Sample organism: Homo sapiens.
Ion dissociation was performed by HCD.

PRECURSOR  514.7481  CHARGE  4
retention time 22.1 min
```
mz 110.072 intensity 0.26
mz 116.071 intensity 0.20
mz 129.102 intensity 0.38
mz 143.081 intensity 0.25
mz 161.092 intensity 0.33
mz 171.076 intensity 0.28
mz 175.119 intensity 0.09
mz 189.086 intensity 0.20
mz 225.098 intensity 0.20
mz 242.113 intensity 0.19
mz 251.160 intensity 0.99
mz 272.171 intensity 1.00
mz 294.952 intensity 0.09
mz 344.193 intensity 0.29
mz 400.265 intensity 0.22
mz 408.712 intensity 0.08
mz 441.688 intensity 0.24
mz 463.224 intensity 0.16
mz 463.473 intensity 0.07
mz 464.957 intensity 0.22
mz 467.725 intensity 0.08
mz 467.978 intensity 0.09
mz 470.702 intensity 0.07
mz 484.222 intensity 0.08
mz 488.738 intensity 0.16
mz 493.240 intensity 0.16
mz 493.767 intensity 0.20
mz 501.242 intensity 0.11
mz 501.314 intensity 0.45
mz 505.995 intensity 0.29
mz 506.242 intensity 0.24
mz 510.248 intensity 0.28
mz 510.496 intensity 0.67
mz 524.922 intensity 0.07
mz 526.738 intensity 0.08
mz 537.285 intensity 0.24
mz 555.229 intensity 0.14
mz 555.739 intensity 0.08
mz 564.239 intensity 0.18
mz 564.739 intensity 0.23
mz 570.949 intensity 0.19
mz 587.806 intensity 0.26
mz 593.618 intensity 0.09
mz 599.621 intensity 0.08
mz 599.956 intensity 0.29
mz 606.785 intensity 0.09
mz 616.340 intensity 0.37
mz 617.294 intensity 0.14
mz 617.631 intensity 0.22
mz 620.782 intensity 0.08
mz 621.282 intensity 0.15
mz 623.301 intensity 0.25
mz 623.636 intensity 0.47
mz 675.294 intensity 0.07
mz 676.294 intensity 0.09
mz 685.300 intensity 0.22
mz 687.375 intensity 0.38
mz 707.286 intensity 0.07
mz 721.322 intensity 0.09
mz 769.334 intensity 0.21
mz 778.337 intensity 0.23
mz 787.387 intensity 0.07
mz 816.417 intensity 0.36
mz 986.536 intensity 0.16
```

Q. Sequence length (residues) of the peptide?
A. Its length is 20 residues.

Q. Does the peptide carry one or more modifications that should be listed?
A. Nope.

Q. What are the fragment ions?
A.
y2: 272.171
y4 2+: 251.160
prec-H2O 4+ isotope: 510.496
y18 3+ isotope: 623.636
y4: 501.314
y6: 687.375
y5: 616.340
y7: 816.417
a2: 161.092
y6 2+: 344.193
b2-H2O: 171.076
prec-H2O 4+: 510.248
H immonium: 110.072
y11 2+: 587.806
y18 3+: 623.301
y10 2+: 537.285
b9 2+: 441.688
b16 2+: 778.337
b12 2+ isotope: 564.739
y3: 400.265
b14 2+: 685.300
b16-H2O 2+: 769.334
b2: 189.086
internal SH: 225.098
y9 2+: 493.767
b3-H2O: 242.113
b12 2+: 564.239
b12-H2O 2+: 555.229
y1: 175.119
y18 4+ isotope: 467.978
b14-H2O 2+: 676.294
y18 4+: 467.725
b13 2+: 620.782
y17 3+: 599.621
y7 2+: 408.712
y15 3+: 524.922

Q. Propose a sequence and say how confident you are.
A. STASHSSSHTSGIEADTKPR (prob. 0.99)